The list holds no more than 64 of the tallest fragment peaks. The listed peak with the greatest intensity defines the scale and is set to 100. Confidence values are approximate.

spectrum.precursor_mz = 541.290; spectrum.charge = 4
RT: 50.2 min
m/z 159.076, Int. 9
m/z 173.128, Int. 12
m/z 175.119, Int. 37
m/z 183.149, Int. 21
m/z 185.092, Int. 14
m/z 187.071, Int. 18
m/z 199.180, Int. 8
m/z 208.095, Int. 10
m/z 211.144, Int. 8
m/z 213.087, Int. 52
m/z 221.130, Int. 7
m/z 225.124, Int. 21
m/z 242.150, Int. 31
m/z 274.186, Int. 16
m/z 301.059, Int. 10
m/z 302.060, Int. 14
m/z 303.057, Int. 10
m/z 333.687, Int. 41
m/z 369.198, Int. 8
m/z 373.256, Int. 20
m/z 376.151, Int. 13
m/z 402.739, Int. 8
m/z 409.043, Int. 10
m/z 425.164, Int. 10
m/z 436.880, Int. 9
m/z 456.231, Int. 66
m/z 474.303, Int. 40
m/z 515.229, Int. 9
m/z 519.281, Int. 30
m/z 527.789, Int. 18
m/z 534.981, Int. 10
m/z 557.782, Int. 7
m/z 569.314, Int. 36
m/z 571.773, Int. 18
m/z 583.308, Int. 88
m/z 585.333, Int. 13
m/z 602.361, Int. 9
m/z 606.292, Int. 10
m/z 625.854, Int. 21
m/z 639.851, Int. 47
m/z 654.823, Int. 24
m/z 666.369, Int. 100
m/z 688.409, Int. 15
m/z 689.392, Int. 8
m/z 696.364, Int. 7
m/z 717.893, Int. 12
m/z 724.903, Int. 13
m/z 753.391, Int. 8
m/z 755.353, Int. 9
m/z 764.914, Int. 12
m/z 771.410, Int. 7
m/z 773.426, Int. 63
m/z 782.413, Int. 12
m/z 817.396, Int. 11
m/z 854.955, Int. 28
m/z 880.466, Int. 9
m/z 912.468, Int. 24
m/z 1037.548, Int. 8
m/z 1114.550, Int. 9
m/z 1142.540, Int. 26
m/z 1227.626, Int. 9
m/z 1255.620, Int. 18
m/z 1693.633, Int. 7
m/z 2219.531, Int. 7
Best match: IQPDYPPERSSLIPISGHR (near certain, 99%)
Chemical formula: C96H152N28O29 | Calculated mass: 2161.1280 Da | Cleavages seen: 10 of 18 | Protein: Histone deacetylase complex subunit SAP130 (Sap130, Q8BIH0) | Location: 419-437 | Protein's organism: Mus musculus
Matched peaks:
m/z 159.076, Int. 9 <?>
m/z 173.128, Int. 12 <?>
m/z 175.119, Int. 37 <y1+>
m/z 183.149, Int. 21 <?>
m/z 185.092, Int. 14 <?>
m/z 187.071, Int. 18 <?>
m/z 199.180, Int. 8 <?>
m/z 208.095, Int. 10 <?>
m/z 211.144, Int. 8 <?>
m/z 213.087, Int. 52 <?>
m/z 221.130, Int. 7 <?>
m/z 225.124, Int. 21 <b2-NH3+>
m/z 242.150, Int. 31 <b2+>
m/z 274.186, Int. 16 <?>
m/z 301.059, Int. 10 <?>
m/z 302.060, Int. 14 <?>
m/z 303.057, Int. 10 <?>
m/z 333.687, Int. 41 <y6++>
m/z 369.198, Int. 8 <y3+>
m/z 373.256, Int. 20 <?>
m/z 376.151, Int. 13 <internal PDY>
m/z 402.739, Int. 8 <?>
m/z 409.043, Int. 10 <?>
m/z 425.164, Int. 10 <?>
m/z 436.880, Int. 9 <?>
m/z 456.231, Int. 66 <y4+>
m/z 474.303, Int. 40 <?>
m/z 515.229, Int. 9 <?>
m/z 519.281, Int. 30 <?>
m/z 527.789, Int. 18 <?>
m/z 534.981, Int. 10 <?>
m/z 557.782, Int. 7 <?>
m/z 569.314, Int. 36 <y5+>
m/z 571.773, Int. 18 <?>
m/z 583.308, Int. 88 <?>
m/z 585.333, Int. 13 <?>
m/z 602.361, Int. 9 <?>
m/z 606.292, Int. 10 <?>
m/z 625.854, Int. 21 <?>
m/z 639.851, Int. 47 <?>
m/z 654.823, Int. 24 <?>
m/z 666.369, Int. 100 <y6+>
m/z 688.409, Int. 15 <?>
m/z 689.392, Int. 8 <?>
m/z 696.364, Int. 7 <?>
m/z 717.893, Int. 12 <?>
m/z 724.903, Int. 13 <y13++>
m/z 753.391, Int. 8 <?>
m/z 755.353, Int. 9 <?>
m/z 764.914, Int. 12 <y14-NH3++>
m/z 771.410, Int. 7 <?>
m/z 773.426, Int. 63 <y14++>
m/z 782.413, Int. 12 <?>
m/z 817.396, Int. 11 <?>
m/z 854.955, Int. 28 <y15++>
m/z 880.466, Int. 9 <?>
m/z 912.468, Int. 24 <y16++>
m/z 1037.548, Int. 8 <?>
m/z 1114.550, Int. 9 <?>
m/z 1142.540, Int. 26 <?>
m/z 1227.626, Int. 9 <?>
m/z 1255.620, Int. 18 <?>
m/z 1693.633, Int. 7 <?>
m/z 2219.531, Int. 7 <?>
Further peaks fit a co-eluting peptide: ILFRGTPHDQLVGEQTVVR, charge 4, m/z 542.05; its peaks: 274.19: y2+, 373.26: y3+, 474.30: y4+, 602.36: y5+, 688.41: b6+, 1037.55: b9+

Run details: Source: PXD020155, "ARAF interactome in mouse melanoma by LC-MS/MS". Derived from Mus musculus. Conditions of this sample: strain: NRAS-mutated mouse melanoma cells; material: cultured melanoma cells; medium: HAM F-12 with 10% fetal bovine serum; extract: anti-ARAF immunoprecipitation, on-bead tryptic digest. The sample was digested using trypsin. MS2 spectra: HCD, acquired on Q Exactive HF-X.